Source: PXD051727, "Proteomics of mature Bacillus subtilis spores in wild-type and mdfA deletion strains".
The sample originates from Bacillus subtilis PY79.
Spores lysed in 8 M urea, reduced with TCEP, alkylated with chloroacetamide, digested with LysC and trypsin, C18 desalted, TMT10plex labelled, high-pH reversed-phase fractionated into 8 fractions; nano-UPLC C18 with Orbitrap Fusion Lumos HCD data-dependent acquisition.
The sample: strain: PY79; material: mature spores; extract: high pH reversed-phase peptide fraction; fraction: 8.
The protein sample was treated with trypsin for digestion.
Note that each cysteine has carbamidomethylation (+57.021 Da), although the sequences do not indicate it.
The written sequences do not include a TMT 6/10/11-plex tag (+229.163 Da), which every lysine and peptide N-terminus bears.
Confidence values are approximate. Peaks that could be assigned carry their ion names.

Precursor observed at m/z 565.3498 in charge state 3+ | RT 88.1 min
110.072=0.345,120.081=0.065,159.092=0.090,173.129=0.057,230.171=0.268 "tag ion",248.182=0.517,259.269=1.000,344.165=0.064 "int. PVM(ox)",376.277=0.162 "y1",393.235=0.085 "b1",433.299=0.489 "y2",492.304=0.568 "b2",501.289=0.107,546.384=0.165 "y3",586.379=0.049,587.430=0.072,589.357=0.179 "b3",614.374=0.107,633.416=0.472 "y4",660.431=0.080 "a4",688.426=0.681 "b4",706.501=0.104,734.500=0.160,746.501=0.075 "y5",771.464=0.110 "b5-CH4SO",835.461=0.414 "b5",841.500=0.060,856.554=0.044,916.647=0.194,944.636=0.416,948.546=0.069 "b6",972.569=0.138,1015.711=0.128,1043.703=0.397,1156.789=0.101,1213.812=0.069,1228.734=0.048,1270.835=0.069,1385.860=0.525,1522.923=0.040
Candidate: YVPVM(ox)LISIGK
Confidence: 0.80
Not ruled out: YVPVM(ox)LLSIGK [0.15]
Observed mass: 1693.028 Da